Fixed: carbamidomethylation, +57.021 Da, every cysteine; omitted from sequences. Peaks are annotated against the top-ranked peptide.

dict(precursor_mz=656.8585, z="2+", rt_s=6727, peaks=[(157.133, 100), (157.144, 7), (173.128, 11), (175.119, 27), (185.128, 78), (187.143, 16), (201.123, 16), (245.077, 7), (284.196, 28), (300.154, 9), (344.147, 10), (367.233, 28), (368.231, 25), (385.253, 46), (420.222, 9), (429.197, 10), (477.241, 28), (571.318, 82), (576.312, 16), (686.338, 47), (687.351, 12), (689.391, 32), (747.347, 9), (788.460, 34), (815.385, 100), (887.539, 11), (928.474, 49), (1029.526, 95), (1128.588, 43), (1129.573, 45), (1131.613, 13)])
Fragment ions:
y1 175.12
y3 385.25
y5 571.32
y6 686.34
y7 815.39
y9 1029.53
y10 1128.59
b2 185.13
b3 284.20
y3-NH3 368.23
b4-H2O 367.23
a2 157.13
VT-CO internal 173.13
VT internal 201.12
ED internal 245.08
Sequence: AIVTLEDGEPIR - confident
Molecular formula: C57H97N15O20 | Calculated monoisotopic mass: 1311.7034 Da | Order taken from the database: A1-I2, T4-L5, G8-E9, P10-I11

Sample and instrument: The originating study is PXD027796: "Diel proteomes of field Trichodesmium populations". The sample: organism: Trichodesmium; material: colonies of mixed morphology; setting: open ocean surface, subtropical Atlantic; extract: SDS protein extract, tryptic digest. The peptides come from proteins digested with trypsin. The measurements were made on Q Exactive HF.